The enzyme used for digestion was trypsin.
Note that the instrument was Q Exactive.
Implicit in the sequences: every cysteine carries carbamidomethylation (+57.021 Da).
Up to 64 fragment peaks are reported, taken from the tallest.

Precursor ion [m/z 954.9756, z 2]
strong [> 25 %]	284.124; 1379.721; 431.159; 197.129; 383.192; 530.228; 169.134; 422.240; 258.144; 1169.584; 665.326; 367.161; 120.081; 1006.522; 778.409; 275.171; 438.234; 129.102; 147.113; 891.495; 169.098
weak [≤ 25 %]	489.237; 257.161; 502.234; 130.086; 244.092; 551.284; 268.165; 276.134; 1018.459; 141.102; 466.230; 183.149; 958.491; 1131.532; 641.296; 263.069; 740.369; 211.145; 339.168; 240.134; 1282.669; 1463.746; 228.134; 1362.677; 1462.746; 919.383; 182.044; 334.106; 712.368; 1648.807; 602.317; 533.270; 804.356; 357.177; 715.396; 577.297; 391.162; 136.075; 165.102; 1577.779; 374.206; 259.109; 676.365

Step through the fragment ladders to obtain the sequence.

The precursor is at m/z 954.9756, its charge is 2+, and its neutral mass is 1907.937 Da.

The y-ion series, read from the C-terminus, with a start of 19.018 (water plus a proton):
y1 147.113: +128.095 = K
y2 275.171: +128.058 = Q
y3 422.240: +147.069 = F
y4 551.284: +129.044 = E
y5 665.326: +114.042 = N
y6 778.409: +113.083 = L/I
y7 891.495: +113.086 = L/I
y8 1006.522: +115.027 = D
y9 1169.584: +163.062 = Y
y10 1282.669: +113.085 = L/I
y11 1379.721: +97.052 = P
End of the y ladder to MH+: 529.22 = a gap that this step does not resolve

From a start of one proton (1.007), the b ions read from the N-terminal end:
b2 197.129: +196.122 = a gap consistent with P + V
b3 268.165: +71.036 = A
b4 383.192: +115.027 = D
b5 530.228: +147.036 = M(+15.99)
b7 740.369: +210.141 = a gap consistent with L/I + P
b9 1018.459: +278.090 = a gap consistent with D + Y, or F + M, or M + M(+15.99)
b10 1131.532: +113.073 = L/I

Result: [gap 196.122]ADM(+15.99)PLYDLLNEFQK, incomplete where a mass is shown. Each L may be isoleucine.

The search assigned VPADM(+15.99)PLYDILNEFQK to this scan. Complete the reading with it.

VP weighs 196.121, for the gap of 196.122.
Its calculated mass is 1907.934 Da, and the precursor gives 1907.937.

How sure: firm, 99%
Identified fragments: 120.08 (imm F) | 129.10 (y1-H2O) | 130.09 (y1-NH3) | 136.08 (imm Y) | 141.10 (internal PA-CO) | 147.11 (y1) | 169.10 (internal PA) | 169.13 (a2) | 183.15 (internal PL-CO) | 197.13 (b2) | 211.15 (internal PL) | 228.13 (internal LN) | 244.09 (internal NE) | 257.16 (y2-H2O) | 258.14 (y2-NH3) | 263.07 (internal DM(+15.99)) | 268.17 (b3) | 275.17 (y2) | 276.13 (internal FQ) | 284.12 (internal PAD) | 334.11 (internal ADM(+15.99)) | 339.17 (internal LNE-H2O) | 357.18 (internal LNE) | 374.21 (internal PLY) | 383.19 (b4) | 391.16 (internal NEF) | 422.24 (y3) | 431.16 (internal PADM(+15.99)) | 466.23 (b5-CH4SO) | 489.24 (internal PLYD) | 502.23 (a5) | 530.23 (b5) | 533.27 (y4-H2O) | 551.28 (y4) | 602.32 (internal PLYDI) | 641.30 (internal PADM(+15.99)PL) | 665.33 (y5) | 676.37 (b7-CH4SO) | 712.37 (a7) | 740.37 (b7) | 778.41 (y6) | 891.50 (y7) | 1006.52 (y8) | 1018.46 (b9) | 1131.53 (b10) | 1169.58 (y9) | 1282.67 (y10) | 1379.72 (y11) | 1577.78 (y13-CH4SO)